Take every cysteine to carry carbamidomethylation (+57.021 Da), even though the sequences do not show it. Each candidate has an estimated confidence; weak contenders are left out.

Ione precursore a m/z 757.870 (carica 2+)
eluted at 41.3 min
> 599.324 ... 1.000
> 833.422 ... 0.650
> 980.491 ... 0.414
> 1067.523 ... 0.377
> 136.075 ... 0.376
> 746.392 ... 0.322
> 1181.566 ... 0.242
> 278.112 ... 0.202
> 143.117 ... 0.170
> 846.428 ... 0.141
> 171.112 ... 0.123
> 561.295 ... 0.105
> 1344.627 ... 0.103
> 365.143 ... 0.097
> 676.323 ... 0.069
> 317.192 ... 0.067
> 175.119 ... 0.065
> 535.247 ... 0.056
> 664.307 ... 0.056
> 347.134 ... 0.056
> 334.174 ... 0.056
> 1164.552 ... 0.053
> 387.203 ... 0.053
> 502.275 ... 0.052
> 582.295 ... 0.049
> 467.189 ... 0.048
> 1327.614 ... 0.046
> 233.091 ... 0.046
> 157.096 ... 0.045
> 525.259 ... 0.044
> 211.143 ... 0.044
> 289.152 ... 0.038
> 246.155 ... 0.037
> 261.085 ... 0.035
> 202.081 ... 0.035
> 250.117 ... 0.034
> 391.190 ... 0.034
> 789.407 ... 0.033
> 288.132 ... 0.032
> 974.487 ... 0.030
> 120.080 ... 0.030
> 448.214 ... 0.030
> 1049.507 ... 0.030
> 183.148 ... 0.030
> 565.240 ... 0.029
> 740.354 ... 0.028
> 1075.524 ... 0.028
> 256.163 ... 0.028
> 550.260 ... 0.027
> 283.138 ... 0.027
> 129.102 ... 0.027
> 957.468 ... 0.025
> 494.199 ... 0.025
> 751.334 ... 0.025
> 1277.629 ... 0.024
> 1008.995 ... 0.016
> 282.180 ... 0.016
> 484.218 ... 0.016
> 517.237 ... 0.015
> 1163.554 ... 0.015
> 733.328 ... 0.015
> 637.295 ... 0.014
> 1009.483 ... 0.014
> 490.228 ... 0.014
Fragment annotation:
- immonium F, 120.080
- immonium Y, 136.075
- a2, 143.117
- b2, 171.112
- y1, 175.119
- NS internal, 202.081
- y2, 246.155
- YN-CO internal, 250.117
- YN internal, 278.112
- PGQ internal, 283.138
- y3, 317.192
- b3, 334.174
- YNS-H2O internal, 347.134
- YNS internal, 365.143
- b4, 448.214
- y5, 502.275
- b5-H2O, 517.237
- y10-H2O++, 525.259
- b5, 535.247
- y6-NH3, 582.295
- y6, 599.324
- b6-H2O, 664.307
- y7, 746.392
- b7-H2O, 751.334
- y8, 833.422
- y9, 980.491
- y10-H2O, 1049.507
- y10, 1067.523
- y11-H2O, 1163.554
- y11, 1181.566
- y12-NH3, 1327.614
- y12, 1344.627
Likeliest peptide: AVYNSFSFPGQAAR [0.99]
Mods: none
Share of listed intensity explained: 81%
Bond coverage: 11 of 13
Order not shown by the fragments: A1-V2, G10-Q11

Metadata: The sample analysed here came from Homo sapiens. The protease here was trypsin. Method used for fragmentation: HCD.